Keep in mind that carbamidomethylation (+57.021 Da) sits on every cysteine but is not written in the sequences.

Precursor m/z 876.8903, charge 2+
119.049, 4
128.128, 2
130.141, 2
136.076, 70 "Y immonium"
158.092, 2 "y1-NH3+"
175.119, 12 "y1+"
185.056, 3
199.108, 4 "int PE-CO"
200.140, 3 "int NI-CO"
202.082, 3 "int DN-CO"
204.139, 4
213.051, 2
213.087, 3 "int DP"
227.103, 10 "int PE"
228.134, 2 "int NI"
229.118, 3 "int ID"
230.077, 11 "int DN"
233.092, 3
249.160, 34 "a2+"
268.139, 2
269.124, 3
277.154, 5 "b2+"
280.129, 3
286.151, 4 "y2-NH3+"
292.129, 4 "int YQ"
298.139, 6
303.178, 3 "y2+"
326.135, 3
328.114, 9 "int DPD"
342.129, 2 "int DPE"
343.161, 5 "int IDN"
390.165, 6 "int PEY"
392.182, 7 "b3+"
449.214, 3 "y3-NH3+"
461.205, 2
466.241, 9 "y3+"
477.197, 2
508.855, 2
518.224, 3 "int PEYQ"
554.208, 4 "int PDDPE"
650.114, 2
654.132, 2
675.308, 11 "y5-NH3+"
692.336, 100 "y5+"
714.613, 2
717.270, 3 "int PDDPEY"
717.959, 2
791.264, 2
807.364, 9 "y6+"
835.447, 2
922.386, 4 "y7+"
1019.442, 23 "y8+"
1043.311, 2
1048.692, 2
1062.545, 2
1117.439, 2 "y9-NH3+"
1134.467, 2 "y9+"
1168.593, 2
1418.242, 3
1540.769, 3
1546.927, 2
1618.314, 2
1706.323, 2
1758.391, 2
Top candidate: YIDNIDPDDPEYQR, 99%
PTMs: none
Monoisotopic mass: 1751.7639 Da
Precursor mass error: +1.2 ppm
Share of listed intensity explained: 83%
Cleavages seen: 10 of 13
From protein: Adducin (MGAL_10B092214, A0A8B6HF54)
Location: 16-29
Precursor neutral mass: 1751.766 Da

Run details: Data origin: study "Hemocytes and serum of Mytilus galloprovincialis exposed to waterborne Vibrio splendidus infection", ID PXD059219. The material is from Mytilus galloprovincialis. Sample details: run type: fraction series; material: hemocytes; tmt mix: 5 control and 5 Vibrio splendidus infected pools; fraction: high pH fraction 1. Protein cleavage by trypsin. Mass spectrometer used: LTQ Orbitrap Elite.